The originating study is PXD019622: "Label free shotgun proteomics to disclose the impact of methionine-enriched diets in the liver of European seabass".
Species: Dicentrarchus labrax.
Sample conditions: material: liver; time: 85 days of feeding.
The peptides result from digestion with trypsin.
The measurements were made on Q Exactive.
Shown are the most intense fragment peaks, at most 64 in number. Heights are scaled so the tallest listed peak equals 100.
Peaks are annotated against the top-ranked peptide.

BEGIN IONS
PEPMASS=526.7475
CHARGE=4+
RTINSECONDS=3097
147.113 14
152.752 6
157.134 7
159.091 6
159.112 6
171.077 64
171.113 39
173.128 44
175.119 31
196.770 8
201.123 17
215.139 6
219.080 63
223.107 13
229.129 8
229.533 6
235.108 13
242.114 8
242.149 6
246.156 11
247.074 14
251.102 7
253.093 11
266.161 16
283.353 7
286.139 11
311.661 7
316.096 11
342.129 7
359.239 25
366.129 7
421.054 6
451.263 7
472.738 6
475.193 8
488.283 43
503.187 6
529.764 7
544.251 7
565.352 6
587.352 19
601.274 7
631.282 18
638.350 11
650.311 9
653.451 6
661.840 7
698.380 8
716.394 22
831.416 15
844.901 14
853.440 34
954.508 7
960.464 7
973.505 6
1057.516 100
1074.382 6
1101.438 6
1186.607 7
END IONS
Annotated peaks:
y9 1057.516
y4 488.283
b2 171.113
y1 175.119
y3 359.239
y6 716.394
y5 587.352
y7 831.416
b3 286.139
y2 246.156
y2-NH3 229.129
y6-H2O 698.380
int(YDHK) 544.251
y8 960.464
int(PED) 342.129
y11(2+) 661.840
int(SYD) 366.129
int(SYDH) 503.187
Leading candidate: AVDMSYDHKPEDEVELAR
Assignment confidence: very strong, 99%
Modifications: none
Elemental formula: C89H138N24O33S
Share of listed intensity explained: 41%
Bonds covered: 12 of 17
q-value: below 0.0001
Protein match: Protein phosphatase 1G (ppm1g, A0A8C4E8W5)
Protein positions: 373-390
Protein's organism: Dicentrarchus labrax
Residues the ladder does not order: A1-V2, M4-D7, H8-K9